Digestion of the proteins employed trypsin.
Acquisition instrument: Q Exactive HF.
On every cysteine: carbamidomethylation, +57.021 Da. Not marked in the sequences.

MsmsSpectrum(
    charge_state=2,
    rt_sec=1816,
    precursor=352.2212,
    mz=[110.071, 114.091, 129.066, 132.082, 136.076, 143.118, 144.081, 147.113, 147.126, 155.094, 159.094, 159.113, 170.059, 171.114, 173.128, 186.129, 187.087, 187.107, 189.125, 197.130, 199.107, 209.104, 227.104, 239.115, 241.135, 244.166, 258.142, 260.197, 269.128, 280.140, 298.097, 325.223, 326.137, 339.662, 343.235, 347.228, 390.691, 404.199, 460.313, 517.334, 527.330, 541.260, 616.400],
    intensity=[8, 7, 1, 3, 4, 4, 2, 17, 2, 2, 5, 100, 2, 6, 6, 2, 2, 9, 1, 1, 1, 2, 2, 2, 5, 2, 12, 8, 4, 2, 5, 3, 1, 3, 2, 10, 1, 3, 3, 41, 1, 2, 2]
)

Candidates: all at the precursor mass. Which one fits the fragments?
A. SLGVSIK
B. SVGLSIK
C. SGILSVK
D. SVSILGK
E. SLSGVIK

Pick B, SVGLSIK. Tally of matched b and y ions: 5 for A, 7 for B, 3 for C, 4 for D and 3 for E.

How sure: very high
Marked peaks:
ion	m/z
int(GL-CO)	143.118
y1	147.113
a2	159.113
int(GL)	171.114
b2	187.107
int(GLS)	258.142
y2	260.197
y3	347.228
y4	460.313
y5	517.334
y6	616.400